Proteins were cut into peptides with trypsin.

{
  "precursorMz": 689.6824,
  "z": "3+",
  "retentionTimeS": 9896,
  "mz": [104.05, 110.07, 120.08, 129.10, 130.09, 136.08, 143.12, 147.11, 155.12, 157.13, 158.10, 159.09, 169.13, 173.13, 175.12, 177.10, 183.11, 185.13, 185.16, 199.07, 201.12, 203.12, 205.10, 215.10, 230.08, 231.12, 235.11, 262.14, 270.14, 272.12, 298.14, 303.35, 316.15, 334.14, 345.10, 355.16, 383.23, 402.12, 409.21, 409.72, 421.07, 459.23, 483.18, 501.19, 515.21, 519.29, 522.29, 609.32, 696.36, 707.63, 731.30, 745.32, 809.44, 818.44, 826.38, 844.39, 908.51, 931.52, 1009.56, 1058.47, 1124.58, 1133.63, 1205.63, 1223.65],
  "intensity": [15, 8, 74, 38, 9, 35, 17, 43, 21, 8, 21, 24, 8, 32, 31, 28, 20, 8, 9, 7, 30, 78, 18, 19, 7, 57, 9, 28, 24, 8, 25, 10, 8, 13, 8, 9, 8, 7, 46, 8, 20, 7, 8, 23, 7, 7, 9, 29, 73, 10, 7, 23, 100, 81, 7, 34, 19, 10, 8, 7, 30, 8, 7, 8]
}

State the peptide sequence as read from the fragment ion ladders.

For precursor m/z 689.6824 and charge 3+: neutral mass 2066.025 Da.

y series, reading in from the C-terminus, initial value water plus a proton (19.018):
y1 147.11: +128.09 = K
y2 262.14: +115.03 = D
y3 409.21: +147.07 = F
y4 522.29: +113.08 = L/I
y5 609.32: +87.03 = S
y6 696.36: +87.04 = S
y7 809.44: +113.08 = L/I
y8 908.51: +99.07 = V
y9 1009.56: +101.05 = T
y10 1124.58: +115.02 = D
y11 1223.65: +99.07 = V
What remains between the final y ion and the whole peptide (MH+)? 843.38 = residues left unassigned

b ladder (N-terminus first), start = proton (1.007):
b2 231.12: +230.11 = maybe M + V; order not shown
b4 459.23: +228.11 = maybe D + L/I, or E + V, or M + P; order not shown
b? 745.32: +286.09 = residues left unassigned
b? 844.39: +99.07 = V
b? 1058.47: +214.08 = maybe D + V; order not shown

These singly charged ions give only part of the sequence: <gap 230.11><gap 228.11><gap 286.09>VVDTVLSSLFDK. Any L could be I.

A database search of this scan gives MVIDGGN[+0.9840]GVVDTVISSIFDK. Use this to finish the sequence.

230.11 Da is MV, whose residues add up to 230.109.
228.11 Da is ID, whose residues add up to 228.111.
286.09 Da is GGN[+0.9840]G, whose residues add up to 286.091.
Calculated mass 2066.024 Da; observed 2066.025 Da.

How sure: fairly high
Ions assigned:
| m/z | ion |
|---|---|
| 104.05 | imm. M |
| 120.08 | imm. F |
| 129.10 | y1-18 |
| 130.09 | y1-17 |
| 147.11 | y1 |
| 173.13 | int. TV-28 |
| 183.11 | int. TV-18 |
| 201.12 | int. TV |
| 203.12 | a2 |
| 215.10 | int. VD |
| 230.08 | int. DGG |
| 231.12 | b2 |
| 262.14 | y2 |
| 272.12 | int. N[+0.9840]GV |
| 298.14 | int. VDT-18 |
| 316.15 | int. VDT |
| 345.10 | int. DGGN[+0.9840] |
| 409.21 | y3 |
| 459.23 | b4 |
| 522.29 | y4 |
| 609.32 | y5 |
| 696.36 | y6 |
| 745.32 | b8 |
| 809.44 | y7 |
| 826.38 | b9-18 |
| 844.39 | b9 |
| 908.51 | y8 |
| 1009.56 | y9 |
| 1058.47 | b11 |
| 1124.58 | y10 |
| 1205.63 | y11-18 |
| 1223.65 | y11 |